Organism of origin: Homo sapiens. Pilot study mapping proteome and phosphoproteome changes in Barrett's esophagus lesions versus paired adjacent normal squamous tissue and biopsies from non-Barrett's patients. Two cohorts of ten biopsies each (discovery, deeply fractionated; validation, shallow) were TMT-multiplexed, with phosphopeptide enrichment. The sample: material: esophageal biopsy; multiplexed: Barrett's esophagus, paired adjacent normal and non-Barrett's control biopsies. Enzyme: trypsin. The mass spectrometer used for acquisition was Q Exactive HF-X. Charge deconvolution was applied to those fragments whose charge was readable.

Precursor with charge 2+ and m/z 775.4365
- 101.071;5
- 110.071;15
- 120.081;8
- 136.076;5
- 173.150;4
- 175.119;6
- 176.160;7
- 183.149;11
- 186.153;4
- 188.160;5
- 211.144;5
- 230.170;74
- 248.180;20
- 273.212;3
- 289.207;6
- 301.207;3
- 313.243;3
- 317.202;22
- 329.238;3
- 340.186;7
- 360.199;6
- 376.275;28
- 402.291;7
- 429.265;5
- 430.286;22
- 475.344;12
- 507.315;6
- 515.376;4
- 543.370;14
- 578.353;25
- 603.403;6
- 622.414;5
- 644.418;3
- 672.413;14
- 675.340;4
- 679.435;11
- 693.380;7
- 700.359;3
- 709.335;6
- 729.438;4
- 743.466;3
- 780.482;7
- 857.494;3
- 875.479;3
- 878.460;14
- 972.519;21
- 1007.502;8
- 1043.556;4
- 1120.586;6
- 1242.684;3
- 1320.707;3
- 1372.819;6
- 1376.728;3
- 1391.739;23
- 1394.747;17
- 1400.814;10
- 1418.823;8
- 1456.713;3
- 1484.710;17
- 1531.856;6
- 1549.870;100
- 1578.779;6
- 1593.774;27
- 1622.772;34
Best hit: [TMT6plex]-SLLEGQDAK[TMT6plex]M
Estimated confidence: high
Share of listed intensity explained: 52%
Precursor neutral mass: 1548.858 Da
Specificity: one end was not made by the enzyme
Peak identities: 101.071 imm Q | 230.170 intact tag | 289.207 a1 | 317.202 b1 | 402.291 a2 | 430.286 b2 | 507.315 y2 | 515.376 a3 | 543.370 b3 | 578.353 y3 | 644.418 a4 | 672.413 b4 | 693.380 y4 | 729.438 b5 | 857.494 b6 | 878.460 y6 | 972.519 b7 | 1007.502 y7 | 1043.556 b8 | 1120.586 y8 | 1372.819 a9 | 1400.814 b9 | 1549.870 prec